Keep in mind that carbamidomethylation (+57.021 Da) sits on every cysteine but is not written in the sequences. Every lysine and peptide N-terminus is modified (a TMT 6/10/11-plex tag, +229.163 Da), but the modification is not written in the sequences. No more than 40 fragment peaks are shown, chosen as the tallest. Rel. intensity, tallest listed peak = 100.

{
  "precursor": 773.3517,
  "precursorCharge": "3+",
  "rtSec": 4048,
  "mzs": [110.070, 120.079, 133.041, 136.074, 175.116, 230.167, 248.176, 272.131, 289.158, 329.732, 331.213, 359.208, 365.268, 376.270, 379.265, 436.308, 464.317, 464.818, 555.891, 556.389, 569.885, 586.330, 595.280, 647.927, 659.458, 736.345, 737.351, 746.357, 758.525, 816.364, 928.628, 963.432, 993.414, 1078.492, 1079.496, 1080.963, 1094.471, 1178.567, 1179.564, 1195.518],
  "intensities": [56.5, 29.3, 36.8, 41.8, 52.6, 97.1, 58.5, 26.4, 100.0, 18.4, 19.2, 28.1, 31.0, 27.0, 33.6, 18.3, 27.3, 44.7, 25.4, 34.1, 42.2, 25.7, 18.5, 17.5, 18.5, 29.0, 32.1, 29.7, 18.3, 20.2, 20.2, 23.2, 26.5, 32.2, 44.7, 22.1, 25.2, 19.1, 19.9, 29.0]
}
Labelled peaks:
120.079,Imm-F
133.041,Imm-C(cam)
175.116,y1
230.167,cleaved tag
272.131,y2-NH3
289.158,y2
331.213,a1
359.208,b1
586.330,b4
746.357,b5
816.364,y6-NH3
963.432,y7-NH3
993.414,b7
1094.471,y8-NH3
1195.518,y9-NH3
Call: EIGGCCSLTMFCIRDNR, probability 90%
Molecular formula: C91[13C]4H157N28[15N]O30S4; Calculated monoisotopic mass: 2317.0639 Da; Explained intensity: 43%; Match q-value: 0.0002; Protein match: Leucine-rich repeat-containing protein 1 (Lrrc1, Q80VQ1); Protein positions: 330-346; Species: Mus musculus; Neutral mass: 2317.033 Da

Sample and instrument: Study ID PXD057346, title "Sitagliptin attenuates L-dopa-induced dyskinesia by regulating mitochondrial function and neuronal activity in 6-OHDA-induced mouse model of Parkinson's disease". The specimen is from Mus musculus. Sample conditions: run type: fraction series; material: striatum; mixed conditions: vehicle + L-dopa and sitagliptin + L-dopa; fraction: fraction 07. Proteins were cut into peptides with trypsin. Run on Orbitrap Exploris 240, fragmented with HCD.